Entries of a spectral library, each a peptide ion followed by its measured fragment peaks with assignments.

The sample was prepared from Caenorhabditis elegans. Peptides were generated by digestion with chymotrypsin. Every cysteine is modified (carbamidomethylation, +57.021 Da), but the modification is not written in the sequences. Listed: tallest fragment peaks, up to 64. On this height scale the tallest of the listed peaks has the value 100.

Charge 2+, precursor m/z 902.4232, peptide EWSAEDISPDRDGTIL
peak 157.061 / 43; peak 159.076 / 17 "int SA"; peak 159.092 / 17 "imm(W)"
peak 169.134 / 8; peak 173.093 / 7 "int AE-CO"; peak 182.076 / 6
peak 187.086 / 10; peak 187.144 / 8; peak 201.087 / 14 "int AE"
peak 201.123 / 8 "int IS"; peak 226.154 / 6; peak 245.077 / 8 "int ED"
peak 245.185 / 11 "y2"; peak 254.150 / 12; peak 256.094 / 8
peak 263.139 / 10; peak 270.124 / 28; peak 279.135 / 7
peak 280.108 / 12; peak 288.118 / 19 "int SAE"; peak 288.134 / 55 "a2"
peak 298.119 / 51 "b2-H2O"; peak 298.138 / 11; peak 315.166 / 7
peak 316.112 / 10 "int AED"; peak 316.129 / 16 "b2"; peak 325.223 / 9
peak 352.161 / 7; peak 355.642 / 7; peak 356.339 / 8
peak 357.156 / 8; peak 363.756 / 8; peak 367.141 / 34
peak 385.151 / 24 "b3-H2O"; peak 403.147 / 22 "int SAED"; peak 405.213 / 14
peak 410.183 / 10; peak 438.177 / 19; peak 455.177 / 7
peak 456.187 / 22 "b4-H2O"; peak 474.200 / 7 "b4"; peak 497.282 / 8
peak 523.289 / 10; peak 674.383 / 38 "y6"; peak 700.257 / 8 "b6-H2O"
peak 773.384 / 11; peak 814.405 / 9; peak 860.409 / 8
peak 886.465 / 87 "y8"; peak 905.162 / 7; peak 927.490 / 11
peak 955.488 / 10 "y9-H2O"; peak 973.496 / 100 "y9"; peak 1086.464 / 12
peak 1086.581 / 62 "y10"; peak 1089.537 / 8; peak 1201.607 / 57 "y11"
peak 1244.546 / 8; peak 1330.648 / 36 "y12"; peak 1375.650 / 11
peak 1401.681 / 18 "y13"; peak 1488.717 / 38 "y14"; peak 1524.624 / 11
peak 1532.666 / 9
Conf.: 0.99